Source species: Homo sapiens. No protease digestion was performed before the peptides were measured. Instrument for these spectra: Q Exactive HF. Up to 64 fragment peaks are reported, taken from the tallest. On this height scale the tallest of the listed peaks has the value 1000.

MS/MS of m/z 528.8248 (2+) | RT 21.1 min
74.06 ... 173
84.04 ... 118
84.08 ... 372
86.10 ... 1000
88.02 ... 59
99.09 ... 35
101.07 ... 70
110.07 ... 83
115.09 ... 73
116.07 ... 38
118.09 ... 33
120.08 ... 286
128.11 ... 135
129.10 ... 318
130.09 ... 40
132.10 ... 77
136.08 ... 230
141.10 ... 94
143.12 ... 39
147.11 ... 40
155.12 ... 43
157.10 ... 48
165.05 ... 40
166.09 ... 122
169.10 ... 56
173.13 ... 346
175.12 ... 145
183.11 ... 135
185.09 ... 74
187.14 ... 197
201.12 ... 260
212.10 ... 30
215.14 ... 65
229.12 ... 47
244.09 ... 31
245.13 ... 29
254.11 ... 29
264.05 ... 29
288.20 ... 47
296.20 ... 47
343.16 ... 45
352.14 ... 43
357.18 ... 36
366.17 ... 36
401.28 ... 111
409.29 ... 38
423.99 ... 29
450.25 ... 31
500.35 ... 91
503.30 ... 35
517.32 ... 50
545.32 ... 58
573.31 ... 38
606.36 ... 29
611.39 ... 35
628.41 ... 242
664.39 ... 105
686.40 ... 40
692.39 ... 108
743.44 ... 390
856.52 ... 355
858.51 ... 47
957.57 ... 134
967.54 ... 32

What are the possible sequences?
VTLDQVLLR (prob. 0.99)

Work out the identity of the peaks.
74.06 -> imm. T, 84.04 -> imm. Q-NH3, 86.10 -> imm. L/I, 101.07 -> imm. Q, 173.13 -> a2, 175.12 -> y1, 183.11 -> b2-H2O, 187.14 -> internal-TL-CO, 201.12 -> b2, 215.14 -> internal-TL, 229.12 -> internal-LD, 244.09 -> internal-DQ, 288.20 -> y2, 296.20 -> b3-H2O, 343.16 -> internal-DQV, 357.18 -> internal-LDQ, 401.28 -> y3, 500.35 -> y4, 611.39 -> y5-NH3, 628.41 -> y5, 743.44 -> y6, 856.52 -> y7, 957.57 -> y8

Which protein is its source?
Folylpolyglutamate synthase, mitochondrial (FPGS, Q05932), residues 458 to 466.